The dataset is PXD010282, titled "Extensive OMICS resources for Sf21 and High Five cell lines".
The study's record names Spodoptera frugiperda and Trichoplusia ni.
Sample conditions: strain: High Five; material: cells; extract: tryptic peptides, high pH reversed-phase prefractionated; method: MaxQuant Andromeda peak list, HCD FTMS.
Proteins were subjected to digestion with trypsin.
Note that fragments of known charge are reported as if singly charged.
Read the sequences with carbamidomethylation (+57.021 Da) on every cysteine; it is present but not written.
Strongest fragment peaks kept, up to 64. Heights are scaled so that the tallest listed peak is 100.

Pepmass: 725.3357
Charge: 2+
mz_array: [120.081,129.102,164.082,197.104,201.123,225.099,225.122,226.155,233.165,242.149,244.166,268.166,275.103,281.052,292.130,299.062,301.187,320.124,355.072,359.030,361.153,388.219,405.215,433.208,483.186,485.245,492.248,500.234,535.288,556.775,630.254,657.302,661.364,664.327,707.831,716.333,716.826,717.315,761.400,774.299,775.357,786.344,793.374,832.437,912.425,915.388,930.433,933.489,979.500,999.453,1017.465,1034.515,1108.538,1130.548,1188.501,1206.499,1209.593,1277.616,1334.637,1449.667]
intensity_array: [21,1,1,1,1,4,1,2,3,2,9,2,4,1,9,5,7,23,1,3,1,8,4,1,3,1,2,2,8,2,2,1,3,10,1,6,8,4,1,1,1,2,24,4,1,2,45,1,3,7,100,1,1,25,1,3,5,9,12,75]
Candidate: N(deam)GFISHEEFSGPK (prob. 99%)
Theoretical neutral mass: 1448.6572 Da
Mass error: -0.2 ppm
Matched intensity: 89%
Bond coverage: 11 of 12
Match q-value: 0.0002
Observed mass: 1448.657 Da
Order not shown by the fragments: P12-K13
Annotation:
- 120.081: imm F
- 129.102: y1-H2O
- 197.104: internal-SH-CO
- 201.123: internal-IS
- 225.099: internal-SH
- 226.155: y2-H2O
- 244.166: y2
- 292.130: a3
- 301.187: y3
- 320.124: b3
- 388.219: y4
- 405.215: a4
- 433.208: b4
- 483.186: internal-SHEE
- 500.234: y9-H2O++
- 535.288: y5
- 556.775: y10-H2O++
- 657.302: b6
- 664.327: y6
- 716.333: precursor-H2O++
- 716.826: precursor-NH3++
- 775.357: y7-H2O
- 786.344: b7
- 793.374: y7
- 912.425: y8-H2O
- 915.388: b8
- 930.433: y8
- 999.453: y9-H2O
- 1017.465: y9
- 1130.548: y10
- 1188.501: b11-H2O
- 1206.499: b11
- 1277.616: y11
- 1334.637: y12
- 1449.667: precursor